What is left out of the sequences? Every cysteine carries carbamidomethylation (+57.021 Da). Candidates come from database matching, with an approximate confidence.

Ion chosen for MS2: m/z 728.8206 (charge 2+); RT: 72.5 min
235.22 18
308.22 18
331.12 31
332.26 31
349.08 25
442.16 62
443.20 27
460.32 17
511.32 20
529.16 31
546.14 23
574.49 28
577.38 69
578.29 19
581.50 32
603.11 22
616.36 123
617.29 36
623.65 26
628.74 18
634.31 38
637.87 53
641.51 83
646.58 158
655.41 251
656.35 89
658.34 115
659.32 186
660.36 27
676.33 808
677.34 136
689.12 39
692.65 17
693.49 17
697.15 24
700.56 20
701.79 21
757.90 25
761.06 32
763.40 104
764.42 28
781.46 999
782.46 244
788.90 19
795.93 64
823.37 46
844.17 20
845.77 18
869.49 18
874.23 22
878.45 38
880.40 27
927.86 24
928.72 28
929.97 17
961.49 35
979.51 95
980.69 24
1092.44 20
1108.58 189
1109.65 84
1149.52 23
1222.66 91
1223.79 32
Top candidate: HGIGPDGFPTENSE
How sure: 99%
Modifications: none
Precursor mass error: +0.0 ppm
Explained intensity: 77%
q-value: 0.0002
Source protein: Tubulin alpha-1 chain (nda2, P04688)
Position in protein: 28-41
Order not shown by the fragments: H1-I3, G4-D6
Ion assignments: 235.22 -> y2 | 349.08 -> y3 | 676.33 -> y6 | 823.37 -> y7 | 880.40 -> y8 | 1149.52 -> y11 | 308.22 -> b3 | 577.38 -> b6 | 634.31 -> b7 | 781.46 -> b8 | 878.45 -> b9 | 979.51 -> b10 | 1108.58 -> b11 | 1222.66 -> b12 | 655.41 -> b13++ | 331.12 -> y3-H2O | 658.34 -> y6-H2O | 659.32 -> y6-NH3 | 616.36 -> b7-H2O | 763.40 -> b8-H2O | 961.49 -> b10-H2O | 578.29 -> b6 isotope | 617.29 -> b7-H2O isotope | 660.36 -> y6-NH3 isotope | 677.34 -> y6 isotope | 782.46 -> b8 isotope | 980.69 -> b10 isotope | 1109.65 -> b11 isotope | 1223.79 -> b12 isotope

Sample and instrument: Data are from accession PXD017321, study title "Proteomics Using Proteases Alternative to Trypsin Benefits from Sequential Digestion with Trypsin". The sample comes from Schizosaccharomyces pombe OY26. The sample: strain: oy26; material: whole cell lysate; extract: in-gel digest with GluC. The proteins were cleaved with Glu-C. Spectra were acquired by CID fragmentation; the instrument was LTQ Orbitrap Elite. Fragments were measured at unit resolution, so match them within 0.5 m/z.